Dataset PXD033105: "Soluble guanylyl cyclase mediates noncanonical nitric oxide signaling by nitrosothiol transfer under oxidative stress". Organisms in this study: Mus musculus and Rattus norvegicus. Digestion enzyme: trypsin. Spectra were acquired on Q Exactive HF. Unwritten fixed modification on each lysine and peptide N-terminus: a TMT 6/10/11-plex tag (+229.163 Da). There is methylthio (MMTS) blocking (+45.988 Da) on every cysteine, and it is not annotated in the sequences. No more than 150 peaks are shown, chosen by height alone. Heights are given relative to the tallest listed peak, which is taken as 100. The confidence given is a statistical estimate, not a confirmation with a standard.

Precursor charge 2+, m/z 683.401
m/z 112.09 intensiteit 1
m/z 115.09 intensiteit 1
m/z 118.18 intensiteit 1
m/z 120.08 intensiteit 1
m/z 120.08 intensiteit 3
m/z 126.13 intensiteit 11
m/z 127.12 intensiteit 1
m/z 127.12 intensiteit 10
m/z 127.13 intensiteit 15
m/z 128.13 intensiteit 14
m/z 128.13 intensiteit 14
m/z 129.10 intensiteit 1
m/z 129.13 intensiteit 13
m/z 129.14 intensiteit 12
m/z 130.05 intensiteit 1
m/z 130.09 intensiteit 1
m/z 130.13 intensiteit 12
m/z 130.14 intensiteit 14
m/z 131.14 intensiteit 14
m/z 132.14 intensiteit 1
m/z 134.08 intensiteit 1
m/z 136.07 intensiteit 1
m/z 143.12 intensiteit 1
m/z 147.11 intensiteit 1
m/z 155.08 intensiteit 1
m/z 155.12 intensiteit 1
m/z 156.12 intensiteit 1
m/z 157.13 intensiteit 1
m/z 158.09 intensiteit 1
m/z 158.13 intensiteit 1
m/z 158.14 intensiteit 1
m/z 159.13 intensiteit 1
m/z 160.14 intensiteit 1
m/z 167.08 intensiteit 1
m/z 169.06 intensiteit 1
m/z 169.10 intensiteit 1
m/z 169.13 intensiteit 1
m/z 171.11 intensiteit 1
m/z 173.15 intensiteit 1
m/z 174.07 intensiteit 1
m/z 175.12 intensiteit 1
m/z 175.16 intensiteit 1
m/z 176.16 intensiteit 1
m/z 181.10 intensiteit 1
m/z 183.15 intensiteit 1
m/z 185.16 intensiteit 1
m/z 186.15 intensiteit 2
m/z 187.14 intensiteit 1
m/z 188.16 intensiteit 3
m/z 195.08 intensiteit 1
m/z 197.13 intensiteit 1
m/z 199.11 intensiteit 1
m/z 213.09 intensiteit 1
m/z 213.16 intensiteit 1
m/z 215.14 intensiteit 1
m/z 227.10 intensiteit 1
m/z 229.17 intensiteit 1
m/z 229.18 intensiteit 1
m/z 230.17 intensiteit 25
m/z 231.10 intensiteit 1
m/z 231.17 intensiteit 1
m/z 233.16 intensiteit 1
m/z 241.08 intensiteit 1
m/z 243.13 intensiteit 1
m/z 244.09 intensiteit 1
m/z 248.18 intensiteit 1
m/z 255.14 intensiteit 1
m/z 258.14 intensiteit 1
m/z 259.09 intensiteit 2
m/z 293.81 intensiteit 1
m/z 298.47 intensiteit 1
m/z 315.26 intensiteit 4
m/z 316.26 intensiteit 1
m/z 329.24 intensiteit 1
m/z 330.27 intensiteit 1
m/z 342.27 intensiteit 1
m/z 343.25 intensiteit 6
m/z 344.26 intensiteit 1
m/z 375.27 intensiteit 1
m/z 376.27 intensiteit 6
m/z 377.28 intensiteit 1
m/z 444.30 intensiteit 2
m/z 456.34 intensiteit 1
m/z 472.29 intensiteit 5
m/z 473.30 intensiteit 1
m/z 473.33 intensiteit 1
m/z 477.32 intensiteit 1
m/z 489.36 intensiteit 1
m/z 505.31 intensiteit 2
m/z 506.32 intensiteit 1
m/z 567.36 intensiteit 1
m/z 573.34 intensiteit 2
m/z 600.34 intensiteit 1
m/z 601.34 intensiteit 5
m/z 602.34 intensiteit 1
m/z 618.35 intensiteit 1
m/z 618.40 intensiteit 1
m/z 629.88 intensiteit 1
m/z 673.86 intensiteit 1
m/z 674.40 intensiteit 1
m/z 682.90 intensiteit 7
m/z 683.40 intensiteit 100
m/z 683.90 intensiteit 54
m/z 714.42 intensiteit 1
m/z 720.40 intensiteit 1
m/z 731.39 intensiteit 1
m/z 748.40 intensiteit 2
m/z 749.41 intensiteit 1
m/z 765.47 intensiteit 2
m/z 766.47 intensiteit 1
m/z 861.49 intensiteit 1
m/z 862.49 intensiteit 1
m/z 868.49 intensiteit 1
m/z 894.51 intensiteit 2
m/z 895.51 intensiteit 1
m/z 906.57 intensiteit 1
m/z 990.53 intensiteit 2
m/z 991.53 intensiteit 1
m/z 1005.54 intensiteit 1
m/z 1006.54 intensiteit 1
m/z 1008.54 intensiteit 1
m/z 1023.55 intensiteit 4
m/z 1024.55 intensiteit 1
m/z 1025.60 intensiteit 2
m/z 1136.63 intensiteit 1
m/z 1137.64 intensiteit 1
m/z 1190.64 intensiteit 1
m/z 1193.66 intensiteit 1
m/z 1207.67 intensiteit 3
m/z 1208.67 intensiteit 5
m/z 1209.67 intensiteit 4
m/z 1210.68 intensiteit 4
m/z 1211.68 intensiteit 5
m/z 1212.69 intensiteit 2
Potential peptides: {"IEEFLEK": "99%"}
PTMs: only the fixed ones
Molecular formula: C58[13C]8H106N10[15N]2O18
Theoretical neutral mass: 1364.7957 Da
Intensity explained: 86%
Source protein: Chloride intracellular channel protein 2 (Clic2, Q5M883)
Species: Rattus norvegicus
Observed mass: 1364.787 Da
Order not fixed by the main ion series: none
Assigned peaks: 120.08 = imm F | 126.13 = reporter ion | 127.12 = reporter ion | 127.12 = reporter ion | 127.13 = reporter ion | 128.13 = reporter ion | 128.13 = reporter ion | 129.13 = reporter ion | 129.14 = reporter ion | 130.13 = reporter ion | 130.14 = reporter ion | 131.14 = reporter ion | 132.14 = reporter ion 13C | 215.14 = int LE-28 | 230.17 = cleaved tag | 231.10 = int EE-28 | 231.17 = cleaved tag 13C | 241.08 = int EE-18 | 243.13 = int LE | 259.09 = int EE | 315.26 = a1 | 316.26 = a1 13C | 343.25 = b1 | 344.26 = b1 13C | 376.27 = y1 | 377.28 = y1 13C | 444.30 = a2 | 472.29 = b2 | 473.30 = b2 13C | 505.31 = y2 | 506.32 = y2 13C | 573.34 = a3 | 601.34 = b3 | 602.34 = b3 13C | 618.40 = y3 | 674.40 = p-18^2 | 683.40 = p^2 | 683.90 = p^2 13C | 720.40 = a4 | 748.40 = b4 | 749.41 = b4 13C | 765.47 = y4 | 766.47 = y4 13C | 861.49 = b5 | 862.49 = b5 13C | 894.51 = y5 | 895.51 = y5 13C | 990.53 = b6 | 991.53 = b6 13C | 1005.54 = y6-18 | 1006.54 = y6-18 13C | 1023.55 = y6 | 1024.55 = y6 13C